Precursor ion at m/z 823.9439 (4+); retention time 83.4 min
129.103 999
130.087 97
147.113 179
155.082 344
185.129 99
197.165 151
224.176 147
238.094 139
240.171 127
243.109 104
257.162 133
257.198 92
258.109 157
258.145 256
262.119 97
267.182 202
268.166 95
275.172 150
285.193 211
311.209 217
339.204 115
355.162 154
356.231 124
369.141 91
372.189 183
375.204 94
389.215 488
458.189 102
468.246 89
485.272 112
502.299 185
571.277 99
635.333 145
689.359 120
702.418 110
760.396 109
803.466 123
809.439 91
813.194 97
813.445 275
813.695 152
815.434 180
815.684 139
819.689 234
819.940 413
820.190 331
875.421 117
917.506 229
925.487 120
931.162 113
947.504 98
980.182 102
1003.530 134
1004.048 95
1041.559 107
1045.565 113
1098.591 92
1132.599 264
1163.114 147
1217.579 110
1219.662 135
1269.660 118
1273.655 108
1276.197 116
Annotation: 147.11 y1 | 275.17 y2 | 389.22 y3 | 502.30 y4 | 702.42 y6 | 803.47 y7 | 917.51 y8 | 1045.57 y9 | 1132.60 y10 | 1269.66 y11 | 635.33 y11(2+) | 1098.59 y19(2+) | 1163.11 y20(2+) | 1219.66 y21(2+) | 813.45 y21(3+) | 1276.20 y22(2+) | 1003.53 y26(3+) | 285.19 b2 | 356.23 b3 | 485.27 b4 | 931.16 b24(3+) | 129.10 y1-H2O | 130.09 y1-NH3 | 257.16 y2-H2O | 258.15 y2-NH3 | 372.19 y3-NH3 | 267.18 b2-H2O | 268.17 b2-NH3 | 339.20 b3-NH3 | 468.25 b4-NH3 | 947.50 b16-NH3(2+) | 1004.05 b17-NH3(2+) | 257.20 a2 | 819.69 precursor-NH3(4+) | 185.13 int(LA) | 243.11 int(QN) | 258.11 int(EQ) | 458.19 int(AEQE) | 819.94 precursor-NH3(4+) M+1 | 820.19 precursor-NH3(4+) M+2
Peptide: (carb)-KLAEQELIETSERVQLLHSQNTSLINQK
How sure: 0.99
Other candidates: none
Chemical formula: C140H238N42O49 | Explained intensity: 70% | Residues whose order the peaks leave open: K1-L2, Q5-E6, T10-L17, S23-L24

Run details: Sample from Homo sapiens. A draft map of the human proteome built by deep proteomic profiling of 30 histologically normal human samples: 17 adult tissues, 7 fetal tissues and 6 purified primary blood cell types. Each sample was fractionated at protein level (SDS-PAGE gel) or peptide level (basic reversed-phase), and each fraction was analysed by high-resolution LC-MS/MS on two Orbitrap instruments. Sample details: clinical group: histologically normal; time: fetal; material: heart; extract: basic reversed-phase peptide fractionation; method: basic reversed-phase fractionation, LTQ Orbitrap Elite; fraction: 07. The digestion used trypsin. Ion dissociation was performed by HCD.